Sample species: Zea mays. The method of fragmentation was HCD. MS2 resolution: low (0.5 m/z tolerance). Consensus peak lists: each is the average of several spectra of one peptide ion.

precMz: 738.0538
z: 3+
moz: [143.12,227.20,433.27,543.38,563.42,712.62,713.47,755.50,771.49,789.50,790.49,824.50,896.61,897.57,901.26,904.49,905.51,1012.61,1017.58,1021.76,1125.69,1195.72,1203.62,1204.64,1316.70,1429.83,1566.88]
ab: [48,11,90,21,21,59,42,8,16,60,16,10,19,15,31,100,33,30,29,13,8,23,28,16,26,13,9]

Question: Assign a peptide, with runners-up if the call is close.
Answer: GILQPHHILDALDEVQGSGGR (very strong)

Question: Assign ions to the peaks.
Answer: 143.12 [a2]; 433.27 [y5]; 543.38 [y6-H2O]; 712.62 [b13++]; 755.50 [a7]; 771.49 [y8-H2O]; 789.50 [y8]; 790.49 [y8 M+1]; 896.61 [b8]; 901.26 [y17++]; 904.49 [y9]; 905.51 [y9 M+1]; 1012.61 [y19-H2O++]; 1017.58 [y10]; 1021.76 [y19++]; 1195.72 [b11]; 1203.62 [y12]; 1204.64 [y12 M+1]; 1316.70 [y13]; 1429.83 [y14]; 1566.88 [y15]

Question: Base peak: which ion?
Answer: m/z 904.49 = y9; the last 9 residues (DEVQGSGGR), charge 1+.